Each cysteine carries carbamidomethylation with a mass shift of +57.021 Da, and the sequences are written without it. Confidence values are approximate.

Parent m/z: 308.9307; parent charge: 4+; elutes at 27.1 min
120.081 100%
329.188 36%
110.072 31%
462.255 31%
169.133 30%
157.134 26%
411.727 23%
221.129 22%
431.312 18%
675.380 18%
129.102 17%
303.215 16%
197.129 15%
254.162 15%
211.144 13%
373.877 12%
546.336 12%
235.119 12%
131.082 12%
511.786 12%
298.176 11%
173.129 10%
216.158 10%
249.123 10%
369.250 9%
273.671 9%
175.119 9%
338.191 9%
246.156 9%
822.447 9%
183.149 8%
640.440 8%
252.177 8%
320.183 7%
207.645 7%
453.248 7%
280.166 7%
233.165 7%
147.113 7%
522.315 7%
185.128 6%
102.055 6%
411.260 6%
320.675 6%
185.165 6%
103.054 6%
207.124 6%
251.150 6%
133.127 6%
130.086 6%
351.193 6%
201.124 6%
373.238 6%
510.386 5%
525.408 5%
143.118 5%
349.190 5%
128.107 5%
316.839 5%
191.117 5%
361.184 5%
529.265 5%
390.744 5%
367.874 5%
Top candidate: LPVTFEDKRK (strong, 90%)
Mods: none; Formula: C56H93N15O16; Monoisotopic mass: 1231.6925 Da; Backbone bonds with an ion: 9 of 9; Neutral mass: 1231.694 Da; Order not fixed by the main ion series: none
Marked peaks: imm E (102.06), imm F (120.08), y1-H2O (129.10), y1-NH3 (130.09), y1 (147.11), internal PV-CO (169.13), internal VT-CO (173.13), a2 (183.15), internal PV (197.13), internal VT (201.12), y3-NH3++ (207.65), b2 (211.14), y3++ (216.16), internal TF-CO (221.13), internal TF (249.12), y4++ (273.67), internal PVT-H2O (280.17), internal PVT (298.18), y2 (303.22), y5-H2O++ (329.19), y5++ (338.19), y9+++ (373.88), b4 (411.26), y6++ (411.73), y3 (431.31), y7-H2O++ (453.25), y7++ (462.26), y8++ (511.79), y4 (546.34), y5 (675.38), y6 (822.45)

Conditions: The biological material was derived from Homo sapiens. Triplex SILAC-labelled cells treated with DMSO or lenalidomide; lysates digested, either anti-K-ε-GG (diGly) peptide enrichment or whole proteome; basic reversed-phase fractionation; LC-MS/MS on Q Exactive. Sample details: extract: whole proteome; method: triplex SILAC (light/medium/heavy), basic reversed-phase fractionation, Q Exactive; silac mix: light lenalidomide 1 uM, medium lenalidomide 10 uM, heavy DMSO; fraction: 04. Proteolytic enzyme: trypsin. Fragmentation was carried out by HCD.